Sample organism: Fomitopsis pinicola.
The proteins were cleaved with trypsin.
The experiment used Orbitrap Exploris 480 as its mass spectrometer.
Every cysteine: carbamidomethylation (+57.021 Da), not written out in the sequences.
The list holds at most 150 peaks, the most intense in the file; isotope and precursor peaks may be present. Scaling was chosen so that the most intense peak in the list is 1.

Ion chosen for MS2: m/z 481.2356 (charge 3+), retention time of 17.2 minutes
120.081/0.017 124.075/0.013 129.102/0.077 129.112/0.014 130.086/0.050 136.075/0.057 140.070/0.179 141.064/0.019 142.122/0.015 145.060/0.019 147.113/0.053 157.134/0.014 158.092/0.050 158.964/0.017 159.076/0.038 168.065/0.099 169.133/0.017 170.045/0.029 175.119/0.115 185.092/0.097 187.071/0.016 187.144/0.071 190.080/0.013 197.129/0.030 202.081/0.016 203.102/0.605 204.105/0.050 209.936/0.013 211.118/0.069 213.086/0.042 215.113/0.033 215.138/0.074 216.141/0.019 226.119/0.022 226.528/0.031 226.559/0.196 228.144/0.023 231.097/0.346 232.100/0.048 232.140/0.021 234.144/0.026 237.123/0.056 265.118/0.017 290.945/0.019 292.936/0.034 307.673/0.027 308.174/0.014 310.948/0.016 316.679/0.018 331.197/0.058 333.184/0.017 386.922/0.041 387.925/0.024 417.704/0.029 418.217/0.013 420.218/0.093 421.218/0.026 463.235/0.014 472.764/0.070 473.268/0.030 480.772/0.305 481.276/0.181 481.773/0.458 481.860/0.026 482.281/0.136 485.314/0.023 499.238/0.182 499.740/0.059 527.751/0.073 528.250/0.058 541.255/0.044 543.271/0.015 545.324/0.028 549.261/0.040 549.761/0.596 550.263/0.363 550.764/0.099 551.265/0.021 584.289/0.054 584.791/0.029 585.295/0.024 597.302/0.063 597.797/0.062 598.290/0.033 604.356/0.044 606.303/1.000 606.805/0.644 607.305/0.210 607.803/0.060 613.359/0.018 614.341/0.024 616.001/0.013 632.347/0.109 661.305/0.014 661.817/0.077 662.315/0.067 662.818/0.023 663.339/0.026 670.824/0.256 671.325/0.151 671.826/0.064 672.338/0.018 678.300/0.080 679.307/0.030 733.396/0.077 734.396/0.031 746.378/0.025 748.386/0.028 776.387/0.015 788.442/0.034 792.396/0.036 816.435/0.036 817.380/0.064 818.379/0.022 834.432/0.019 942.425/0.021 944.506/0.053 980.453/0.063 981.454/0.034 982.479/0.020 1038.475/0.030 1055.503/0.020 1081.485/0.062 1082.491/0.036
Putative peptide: TEITYREESTGR
Certainty: high, 99%
Mods: none | Monoisotopic mass: 1440.6845 Da | Matched intensity: 61% | Bond coverage: 11 of 11 | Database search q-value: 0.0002 | Neutral mass: 1440.685 Da
What each peak is:
175.12  y1 +R
232.14  y2 +G
333.18  y3 +T
420.22  y4 +S
549.26  y5 +E
678.30  y6 +E
417.70  y7²⁺ +R
499.24  y8²⁺ +Y
549.76  y9²⁺ +T
606.30  y10²⁺ +I
670.82  y11²⁺ +E
231.10  b2 +TE
158.09  y1-NH3
215.11  y2-NH3
817.38  y7-NH3
1081.49  y9-NH3
597.30  y10-H2O²⁺
661.82  y11-H2O²⁺
213.09  b2-H2O
746.38  b6-H2O
203.10  a2
141.06  int TG-H2O
159.08  int TG
187.14  int IT-CO
197.13  int IT-H2O
215.14  int IT
237.12  int TY-CO
265.12  int TY
421.22  int TYR
550.26  int TYRE
129.11  R immonium
136.08  Y immonium
204.11  a2+i
216.14  int IT+i
232.10  b2+i
499.74  y8²⁺+i
551.27  int TYRE+i
606.81  y10²⁺+i
607.31  y10²⁺+2i
607.80  y10²⁺+3i
662.32  y11-H2O²⁺+i
662.82  y11-H2O²⁺+2i
671.33  y11²⁺+i
671.83  y11²⁺+2i
679.31  y6+i
818.38  y7-NH3+i
1082.49  y9-NH3+i